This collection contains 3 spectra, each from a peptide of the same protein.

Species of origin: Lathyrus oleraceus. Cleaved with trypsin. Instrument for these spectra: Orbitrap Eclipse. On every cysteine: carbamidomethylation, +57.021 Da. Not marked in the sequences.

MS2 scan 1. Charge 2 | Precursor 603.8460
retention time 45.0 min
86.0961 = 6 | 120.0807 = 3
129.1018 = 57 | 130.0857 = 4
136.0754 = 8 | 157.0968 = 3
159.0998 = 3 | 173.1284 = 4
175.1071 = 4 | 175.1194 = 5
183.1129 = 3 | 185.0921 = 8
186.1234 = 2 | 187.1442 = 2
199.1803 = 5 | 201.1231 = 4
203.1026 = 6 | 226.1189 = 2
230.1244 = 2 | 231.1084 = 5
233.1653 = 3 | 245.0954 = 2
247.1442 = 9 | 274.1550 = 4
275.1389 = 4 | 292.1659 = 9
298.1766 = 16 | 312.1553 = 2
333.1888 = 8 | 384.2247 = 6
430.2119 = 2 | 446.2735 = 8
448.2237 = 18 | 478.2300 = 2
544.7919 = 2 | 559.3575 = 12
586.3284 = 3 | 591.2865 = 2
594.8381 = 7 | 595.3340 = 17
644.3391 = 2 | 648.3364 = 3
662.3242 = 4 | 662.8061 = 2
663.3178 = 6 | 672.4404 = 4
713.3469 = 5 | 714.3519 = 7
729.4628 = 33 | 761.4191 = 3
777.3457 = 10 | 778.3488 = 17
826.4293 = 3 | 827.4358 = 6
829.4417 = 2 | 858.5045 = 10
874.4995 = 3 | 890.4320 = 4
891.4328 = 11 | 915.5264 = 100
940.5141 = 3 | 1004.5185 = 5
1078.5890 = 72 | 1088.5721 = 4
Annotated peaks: imm. L/I = 86.0961, imm. Y = 136.0754, y1 = 175.1194, b2-H2O = 274.1550, b2-NH3 = 275.1389, b2 = 292.1659, y3 = 333.1888, y4 = 446.2735, b4 = 478.2300, y5 = 559.3575, p-H2O 2+ = 594.8381, p-NH3 2+ = 595.3340, b6 = 648.3364, y6 = 672.4404, y7 = 729.4628, b7 = 761.4191, y8 = 858.5045, b8 = 874.4995, y9 = 915.5264, y10 = 1078.5890
Putative IDs:
* KYGEGLLLGTR, probability 99%

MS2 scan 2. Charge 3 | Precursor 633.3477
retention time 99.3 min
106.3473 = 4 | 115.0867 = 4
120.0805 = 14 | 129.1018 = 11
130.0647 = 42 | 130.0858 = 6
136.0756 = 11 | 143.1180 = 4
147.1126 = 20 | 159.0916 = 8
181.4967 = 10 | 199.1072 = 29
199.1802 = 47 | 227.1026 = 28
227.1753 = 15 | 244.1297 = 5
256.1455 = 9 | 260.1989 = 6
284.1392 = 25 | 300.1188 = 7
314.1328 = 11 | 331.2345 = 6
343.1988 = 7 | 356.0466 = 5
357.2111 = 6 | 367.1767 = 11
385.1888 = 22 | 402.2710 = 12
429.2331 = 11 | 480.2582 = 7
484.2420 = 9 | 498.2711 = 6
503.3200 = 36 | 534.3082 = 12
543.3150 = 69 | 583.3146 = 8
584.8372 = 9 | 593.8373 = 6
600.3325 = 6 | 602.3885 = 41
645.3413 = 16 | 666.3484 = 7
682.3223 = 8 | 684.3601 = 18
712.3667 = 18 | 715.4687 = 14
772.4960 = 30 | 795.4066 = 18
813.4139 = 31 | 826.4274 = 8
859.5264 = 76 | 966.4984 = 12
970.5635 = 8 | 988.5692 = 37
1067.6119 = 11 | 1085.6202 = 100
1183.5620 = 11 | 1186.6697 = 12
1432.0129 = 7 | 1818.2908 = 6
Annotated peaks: y1-H2O = 129.1018, y1-NH3 = 130.0858, y1 = 147.1126, imm. W = 159.0916, internal TP = 199.1072, a2 = 199.1802, internal PE = 227.1026, b2 = 227.1753, internal TAA = 244.1297, internal PW-CO = 256.1455, y2 = 260.1989, internal PW = 284.1392, internal SDP = 300.1188, internal PES = 314.1328, y3 = 331.2345, internal VTAA = 343.1988, internal SGLV = 357.2111, internal PWT-H2O = 367.1767, internal PWT = 385.1888, y4 = 402.2710, b4 = 429.2331, internal PESGL = 484.2420, y5 = 503.3200, y11-H2O 2+ = 534.3082, y11 2+ = 543.3150, y12-H2O 2+ = 584.8372, y12 2+ = 593.8373, y6 = 602.3885, b6 = 712.3667, y7 = 715.4687, y8 = 772.4960, b7-H2O = 795.4066, b7 = 813.4139, y9 = 859.5264, y10-H2O = 970.5635, y10 = 988.5692, y11-H2O = 1067.6119, y11 = 1085.6202, b11 = 1183.5620, y12 = 1186.6697
Putative IDs:
* LLSDPWTPESGLVTAALK, probability 99%

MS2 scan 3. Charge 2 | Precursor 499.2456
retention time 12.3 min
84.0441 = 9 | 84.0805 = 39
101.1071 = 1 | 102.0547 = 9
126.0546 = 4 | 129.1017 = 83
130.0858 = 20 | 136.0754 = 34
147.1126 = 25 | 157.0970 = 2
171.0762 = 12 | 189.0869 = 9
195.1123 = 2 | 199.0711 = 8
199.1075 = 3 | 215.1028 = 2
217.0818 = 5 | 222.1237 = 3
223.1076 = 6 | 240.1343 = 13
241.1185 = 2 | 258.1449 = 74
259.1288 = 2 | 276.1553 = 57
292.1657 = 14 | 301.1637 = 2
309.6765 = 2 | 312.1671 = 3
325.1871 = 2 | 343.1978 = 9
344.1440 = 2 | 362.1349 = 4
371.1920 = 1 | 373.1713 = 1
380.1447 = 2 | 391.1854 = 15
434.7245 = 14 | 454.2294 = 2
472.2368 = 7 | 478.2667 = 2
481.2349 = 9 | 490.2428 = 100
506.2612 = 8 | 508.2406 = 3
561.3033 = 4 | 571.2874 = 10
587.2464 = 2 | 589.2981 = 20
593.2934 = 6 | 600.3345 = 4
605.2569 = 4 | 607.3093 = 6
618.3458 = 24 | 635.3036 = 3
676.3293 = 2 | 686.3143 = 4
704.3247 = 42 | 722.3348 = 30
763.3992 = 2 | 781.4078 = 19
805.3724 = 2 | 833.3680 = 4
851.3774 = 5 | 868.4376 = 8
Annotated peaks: imm. E-H2O = 84.0441, imm. K-NH3 = 84.0805, imm. K = 101.1071, a1 = 102.0547, y1-H2O = 129.1017, y1-NH3 = 130.0858, imm. Y = 136.0754, y1 = 147.1126, a2 = 189.0869, b2-H2O = 199.0711, internal VD = 215.1028, b2 = 217.0818, y2-H2O = 258.1449, y2-NH3 = 259.1288, y2 = 276.1553, internal YK = 292.1657, y5-NH3 2+ = 301.1637, y5 2+ = 309.6765, internal KVD = 343.1978, internal VDE = 344.1440, b3-H2O = 362.1349, y3-H2O = 373.1713, b3 = 380.1447, y3 = 391.1854, y7 2+ = 434.7245, y4-H2O = 472.2368, internal SYKV = 478.2667, internal YKVD = 506.2612, b4 = 508.2406, b5-H2O = 589.2981, y5-H2O = 600.3345, b5 = 607.3093, y5 = 618.3458, b6-H2O = 704.3247, b6 = 722.3348, y6-H2O = 763.3992, y6 = 781.4078, b7-H2O = 833.3680, b7 = 851.3774, y7 = 868.4376
Putative IDs:
* ESYKVDEK, probability 99%

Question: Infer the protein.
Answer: Long chain acyl-CoA synthetase 9 (KIW84_061175, A0A9D5A3T3, Pisum sativum).

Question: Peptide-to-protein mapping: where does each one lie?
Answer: KYGEGLLLGTR (69-79), ESYKVDEK (522-529), LLSDPWTPESGLVTAALK (657-674).

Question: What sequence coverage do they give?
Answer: 37 of 694 residues; coverage 5%.